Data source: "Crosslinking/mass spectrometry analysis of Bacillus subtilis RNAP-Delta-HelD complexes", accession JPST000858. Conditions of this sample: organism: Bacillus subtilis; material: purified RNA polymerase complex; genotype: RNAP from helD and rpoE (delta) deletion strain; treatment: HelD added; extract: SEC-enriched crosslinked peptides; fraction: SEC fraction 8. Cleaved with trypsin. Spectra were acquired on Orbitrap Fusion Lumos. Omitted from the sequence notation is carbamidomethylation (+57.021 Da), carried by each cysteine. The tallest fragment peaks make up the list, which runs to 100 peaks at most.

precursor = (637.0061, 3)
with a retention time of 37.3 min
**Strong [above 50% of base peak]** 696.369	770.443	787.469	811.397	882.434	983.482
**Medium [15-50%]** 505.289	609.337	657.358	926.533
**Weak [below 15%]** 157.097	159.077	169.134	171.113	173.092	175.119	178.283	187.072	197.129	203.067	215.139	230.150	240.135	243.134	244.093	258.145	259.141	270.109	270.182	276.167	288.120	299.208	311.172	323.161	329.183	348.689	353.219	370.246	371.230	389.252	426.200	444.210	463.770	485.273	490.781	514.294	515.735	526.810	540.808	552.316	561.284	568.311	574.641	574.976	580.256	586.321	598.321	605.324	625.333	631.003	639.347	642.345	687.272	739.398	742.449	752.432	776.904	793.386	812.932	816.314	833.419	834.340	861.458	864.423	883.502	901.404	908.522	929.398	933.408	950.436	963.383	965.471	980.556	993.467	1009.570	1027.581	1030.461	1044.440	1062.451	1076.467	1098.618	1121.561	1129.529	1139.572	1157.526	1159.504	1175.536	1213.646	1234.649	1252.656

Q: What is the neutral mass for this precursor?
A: It comes to 1907.996 Da, via (m/z − 1.00728) × 3.

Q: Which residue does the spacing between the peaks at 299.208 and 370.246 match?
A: A gap of 71.038 fits alanine (A), residue mass 71.037.

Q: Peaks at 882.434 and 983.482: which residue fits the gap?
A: For a gap of 101.048, the match is threonine (T), with residue mass 101.048.

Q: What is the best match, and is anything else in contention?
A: KGLADTALRTADSGYLTR (confidence 0.90)

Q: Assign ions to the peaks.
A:
811.397: y7
696.369: y6
983.482: y9
770.443: b8
882.434: y8
657.358: b7
609.337: y5
505.289: b10-H2O(2+)
552.316: y4
389.252: y3
514.294: b10(2+)
965.471: y9-H2O
276.167: y2
631.003: p-H2O(3+)
175.119: y1
288.120: internal ADT
793.386: y7-H2O
586.321: b6
864.423: y8-H2O
485.273: b5
173.092: internal TA
742.449: a8
540.808: b11-H2O(2+)
353.219: b4-NH3
598.321: b12-H2O(2+)
639.347: b7-H2O
197.129: internal LT-H2O
752.432: b8-H2O
561.284: y10-H2O(2+)
568.311: b6-H2O
370.246: b4
187.072: internal AD
203.067: internal DS
1213.646: b12
1234.649: y11-H2O
159.077: internal AD-CO
215.139: internal LT
270.109: internal ADT-H2O
329.183: b7(2+)
259.141: y2-NH3
299.208: b3
171.113: internal GL
348.689: y6(2+)
1252.656: y11

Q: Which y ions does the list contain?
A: y1, y2, y3, y4, y5, y6, y7, y8, y9 and y11.

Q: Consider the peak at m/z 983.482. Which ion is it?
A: For m/z 983.482, the assignment is y9: the last 9 residues (TADSGYLTR), charge 1+.

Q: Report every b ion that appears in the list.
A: b3, b4, b5, b6, b7, b8, b10 and b12.

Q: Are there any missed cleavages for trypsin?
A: Yes: after K1 and R9 (2 in all).